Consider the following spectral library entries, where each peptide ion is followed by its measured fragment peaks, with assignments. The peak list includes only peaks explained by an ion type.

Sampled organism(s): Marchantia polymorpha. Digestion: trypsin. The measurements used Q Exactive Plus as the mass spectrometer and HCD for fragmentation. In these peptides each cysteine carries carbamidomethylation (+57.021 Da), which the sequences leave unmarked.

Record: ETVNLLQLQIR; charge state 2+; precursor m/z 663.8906
102.055	84	a(1)
175.118	232	y(1)
200.139	89	int(NL-CO)
201.123	74	int(TV)
203.102	101	a(2)
213.086	372	b(2)-H2O
214.118	220	int(VN)
228.133	102	int(NL)
231.096	174	b(2)
288.202	126	y(2)
312.154	211	b(3)-H2O
416.260	202	y(3)
426.196	187	b(4)-H2O
529.346	333	y(4)
539.280	259	b(5)-H2O
557.293	88	b(5)
640.379	70	y(5)-NH3
657.402	787	y(5)
770.486	999	y(6)
883.569	344	y(7)
997.614	617	y(8)
1096.682	148	y(9)
Match confidence: secure

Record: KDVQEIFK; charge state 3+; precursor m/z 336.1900
101.071	95	immonium Q
102.055	384	immonium E
120.081	771	immonium F
129.102	999	y(1)-H2O
130.086	420	y(1)-NH3
147.112	794	y(1)
226.118	255	b(2)-H2O
244.127	289	b(2)
276.170	109	y(2)-H2O
294.180	856	y(2)
325.187	126	b(3)-H2O
343.197	365	b(3)
407.265	173	y(3)
454.229	103	b(4)-NH3
518.296	106	y(4)-H2O
536.304	159	y(4)
583.271	154	b(5)-NH3
Match confidence: secure

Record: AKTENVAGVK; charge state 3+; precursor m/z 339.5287
102.055	70	immonium E
129.102	999	y(1)-H2O
130.086	411	y(1)-NH3
147.112	736	y(1)
200.139	87	b(2)
231.095	45	int(TE)
246.180	135	y(2)
303.202	514	y(3)
345.140	79	int(TEN)
374.239	749	y(4)
430.229	78	b(4)
473.308	72	y(5)
527.240	189	b(5)-NH3
544.272	224	b(5)
626.311	52	b(6)-NH3
643.338	47	b(6)
Match confidence: secure

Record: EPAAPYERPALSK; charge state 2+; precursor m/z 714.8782
129.103	71	y(1)-H2O
130.086	40	y(1)-NH3
147.113	90	y(1)
169.096	51	int(PA)
199.107	84	a(2)
209.092	55	b(2)-H2O
227.103	48	b(2)
234.144	151	y(2)
240.135	62	int(PAA)
280.129	185	b(3)-H2O
298.139	52	b(3)
351.166	160	b(4)-H2O
369.176	96	b(4)
515.317	59	y(5)
522.280	39	y(9)-NH3²⁺
530.793	392	y(9)²⁺
566.311	125	y(10)²⁺
650.355	107	y(12)²⁺
671.421	57	y(6)
705.872	739	parent-H2O²⁺
800.463	50	y(7)
896.422	44	b(8)-H2O
963.523	61	y(8)
1042.559	54	y(9)-H2O
1060.577	999	y(9)
1131.611	100	y(10)
1177.601	62	b(11)-H2O
1202.654	94	y(11)
Match confidence: secure

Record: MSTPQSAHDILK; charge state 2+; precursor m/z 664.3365
104.053	222	immonium M
110.071	85	immonium H
129.102	302	y(1)-H2O
130.086	148	y(1)-NH3
147.112	329	y(1)
201.069	180	b(2)-H2O
219.079	124	b(2)
226.119	160	int(PQ)
260.195	113	y(2)
302.115	265	b(3)-H2O
373.281	106	y(3)
504.776	999	y(9)²⁺
546.297	241	y(10)-H2O²⁺
555.300	338	y(10)²⁺
636.272	77	int(PQSAHD)
783.435	257	y(7)
1008.546	608	y(9)
1196.617	85	y(11)
Match confidence: secure